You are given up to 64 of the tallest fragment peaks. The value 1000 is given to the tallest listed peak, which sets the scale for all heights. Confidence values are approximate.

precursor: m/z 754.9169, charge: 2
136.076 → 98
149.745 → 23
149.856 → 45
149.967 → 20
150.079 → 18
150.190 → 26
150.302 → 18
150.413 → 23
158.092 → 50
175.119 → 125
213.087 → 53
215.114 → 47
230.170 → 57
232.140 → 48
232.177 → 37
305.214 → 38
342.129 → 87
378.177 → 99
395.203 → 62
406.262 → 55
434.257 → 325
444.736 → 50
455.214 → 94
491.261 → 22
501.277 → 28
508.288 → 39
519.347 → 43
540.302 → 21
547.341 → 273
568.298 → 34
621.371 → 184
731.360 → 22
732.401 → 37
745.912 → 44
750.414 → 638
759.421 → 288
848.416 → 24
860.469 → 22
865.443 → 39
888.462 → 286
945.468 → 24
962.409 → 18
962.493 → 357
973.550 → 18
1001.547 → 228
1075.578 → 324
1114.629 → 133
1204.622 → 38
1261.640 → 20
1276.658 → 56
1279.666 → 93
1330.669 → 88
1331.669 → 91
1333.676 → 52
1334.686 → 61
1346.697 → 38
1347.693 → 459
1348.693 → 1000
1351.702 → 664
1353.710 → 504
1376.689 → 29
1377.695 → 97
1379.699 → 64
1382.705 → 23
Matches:
- (tmtpro)-ELPDELLYGR [very strong]
Modifications: a TMTpro tag on the N-terminus
Chemical formula: C62[13C]7H110N14[15N]2O21
Precursor mass error: -1.0 ppm
Intensity explained: 53%
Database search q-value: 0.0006
Source protein: LanC-like protein 2 (Lancl2, Q9JJK2)
Location: 191-200
Protein's organism: Mus musculus
Measured neutral mass: 1507.819 Da
Fragment annotation:
ion	m/z
Y immonium	136.076
y1-NH3	158.092
y1	175.119
PD internal	213.087
y2-NH3	215.114
y2	232.140
intact tag	305.214
PDE internal	342.129
y3-NH3	378.177
y3	395.203
a1	406.262
b1	434.257
LPDE internal	455.214
y4-NH3	491.261
y4	508.288
a2	519.347
b2	547.341
PDELL internal	568.298
y5	621.371
PDELLY internal	731.360
y6-H2O	732.401
p-H2O++	745.912
y6	750.414
b4	759.421
y7-NH3	848.416
a5	860.469
y7	865.443
b5	888.462
y8-NH3	945.468
y8	962.493
a6	973.550
b6	1001.547
y9	1075.578
b7	1114.629

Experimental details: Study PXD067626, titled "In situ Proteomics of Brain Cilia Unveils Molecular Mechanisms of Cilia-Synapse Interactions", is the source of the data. Organism: Mus musculus. Experimental condition: extract: streptavidin-enriched biotinylated proteins; fraction: fraction 4. Proteolysis was carried out with trypsin. For these spectra the fragmentation method was HCD.